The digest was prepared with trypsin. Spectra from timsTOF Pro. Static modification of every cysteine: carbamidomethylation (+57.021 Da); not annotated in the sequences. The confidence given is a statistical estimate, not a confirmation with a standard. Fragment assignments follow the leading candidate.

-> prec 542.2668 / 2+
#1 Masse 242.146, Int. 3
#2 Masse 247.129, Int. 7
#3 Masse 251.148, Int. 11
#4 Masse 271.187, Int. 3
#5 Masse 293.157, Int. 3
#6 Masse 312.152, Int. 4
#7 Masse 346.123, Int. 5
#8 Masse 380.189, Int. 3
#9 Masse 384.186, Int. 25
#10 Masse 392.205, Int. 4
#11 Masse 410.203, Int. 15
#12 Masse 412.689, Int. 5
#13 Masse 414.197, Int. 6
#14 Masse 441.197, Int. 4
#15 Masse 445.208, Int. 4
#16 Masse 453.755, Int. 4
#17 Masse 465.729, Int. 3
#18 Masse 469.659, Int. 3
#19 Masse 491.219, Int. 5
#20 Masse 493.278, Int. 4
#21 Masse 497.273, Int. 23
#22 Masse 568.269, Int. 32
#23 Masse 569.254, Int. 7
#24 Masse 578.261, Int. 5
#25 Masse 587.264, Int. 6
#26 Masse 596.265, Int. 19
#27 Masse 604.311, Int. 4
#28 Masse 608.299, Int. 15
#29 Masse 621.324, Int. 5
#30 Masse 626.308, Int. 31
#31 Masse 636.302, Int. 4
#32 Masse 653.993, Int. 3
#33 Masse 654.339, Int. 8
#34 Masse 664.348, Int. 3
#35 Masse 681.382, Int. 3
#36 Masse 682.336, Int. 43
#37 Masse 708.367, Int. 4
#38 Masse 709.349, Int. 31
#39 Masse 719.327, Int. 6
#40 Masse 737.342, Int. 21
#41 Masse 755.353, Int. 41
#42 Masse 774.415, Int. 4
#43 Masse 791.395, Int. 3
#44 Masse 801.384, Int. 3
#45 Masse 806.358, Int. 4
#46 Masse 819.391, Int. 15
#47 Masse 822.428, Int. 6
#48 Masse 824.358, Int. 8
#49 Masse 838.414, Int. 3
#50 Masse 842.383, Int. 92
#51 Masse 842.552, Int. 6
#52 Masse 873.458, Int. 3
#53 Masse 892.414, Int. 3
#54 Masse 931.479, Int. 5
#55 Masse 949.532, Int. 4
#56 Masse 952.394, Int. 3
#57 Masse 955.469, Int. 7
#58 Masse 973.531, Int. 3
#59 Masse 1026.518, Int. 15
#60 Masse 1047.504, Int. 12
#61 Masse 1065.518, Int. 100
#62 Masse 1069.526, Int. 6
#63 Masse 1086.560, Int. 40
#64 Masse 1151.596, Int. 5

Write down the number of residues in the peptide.
9 amino acid residues.

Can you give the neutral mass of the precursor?
Mass (neutral) 1082.519 Da, computed as (m/z − 1.00728) × 2.

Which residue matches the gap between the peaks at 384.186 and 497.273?
Taking the difference yields 113.087, in agreement with leucine or isoleucine (L/I), residue mass 113.084.

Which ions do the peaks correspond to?
y2 +LD = 247.13, y3 +H = 384.19, y4 +L = 497.27, y5 +E = 626.31, y6 +E = 755.35, y7 +S = 842.38, y8 +I = 955.47, b2 +QI = 242.15, b5 +SEE = 587.26, y5-H2O = 608.30, y6-H2O = 737.34, y7-H2O++ = 412.69, b3-NH3 = 312.15, b4-NH3 = 441.20, b5-H2O = 569.25, b6-H2O = 682.34, b7-H2O = 819.39, b7-H2O++ = 410.20, LH internal = 251.15, SEE internal = 346.12, ELH internal = 380.19, ELHL internal = 493.28

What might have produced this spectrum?
QISEELHLD [0.99]

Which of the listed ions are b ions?
b2 and b5.

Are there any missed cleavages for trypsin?
Missed cleavages: none.